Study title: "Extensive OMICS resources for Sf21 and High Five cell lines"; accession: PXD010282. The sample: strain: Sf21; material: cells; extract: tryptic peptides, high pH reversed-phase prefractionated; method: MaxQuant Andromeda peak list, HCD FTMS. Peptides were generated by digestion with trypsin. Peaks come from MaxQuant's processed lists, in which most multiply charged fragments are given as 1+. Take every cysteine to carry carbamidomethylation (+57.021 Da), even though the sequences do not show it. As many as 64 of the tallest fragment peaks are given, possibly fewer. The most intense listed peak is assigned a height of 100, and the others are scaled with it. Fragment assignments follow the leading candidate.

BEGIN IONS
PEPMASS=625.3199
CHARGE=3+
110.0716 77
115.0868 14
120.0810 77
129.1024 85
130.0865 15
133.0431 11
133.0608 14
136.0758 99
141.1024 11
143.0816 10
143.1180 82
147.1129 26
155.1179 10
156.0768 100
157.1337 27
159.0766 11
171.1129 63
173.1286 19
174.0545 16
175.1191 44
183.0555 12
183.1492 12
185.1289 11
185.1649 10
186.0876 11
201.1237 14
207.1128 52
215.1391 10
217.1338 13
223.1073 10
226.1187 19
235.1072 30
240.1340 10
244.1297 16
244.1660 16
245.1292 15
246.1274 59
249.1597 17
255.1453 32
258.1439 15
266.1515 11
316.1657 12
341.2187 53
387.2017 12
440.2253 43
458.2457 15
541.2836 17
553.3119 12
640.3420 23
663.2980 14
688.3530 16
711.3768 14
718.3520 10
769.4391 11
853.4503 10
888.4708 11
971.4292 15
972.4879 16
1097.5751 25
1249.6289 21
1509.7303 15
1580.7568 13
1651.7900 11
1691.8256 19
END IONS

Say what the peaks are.
156.0768 = y1 +H, 255.1453 = y2 +V, 440.2253 = y4 +GQ, 553.3119 = y5 +I, 640.3420 = y6 +S, 711.3768 = y7 +A, 853.4503 = y9 +AA, 1097.5751 = y11 +PF, 171.1129 = b2 +VA, 258.1439 = b3 +S, 240.1340 = b3-H2O, 387.2017 = b4-H2O, 143.1180 = a2, 316.1657 = internal-PFA, 110.0716 = immonium H, 120.0810 = immonium F

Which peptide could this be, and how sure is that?
VASFEDKPFAAASIGQVH (0.99)

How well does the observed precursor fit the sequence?
Using the theoretical m/z of 625.3196, one obtains an error of +0.5 ppm.

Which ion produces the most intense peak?
The ion y1 gives the peak at m/z 156.0768; it corresponds to the last residue (H), charge 1+.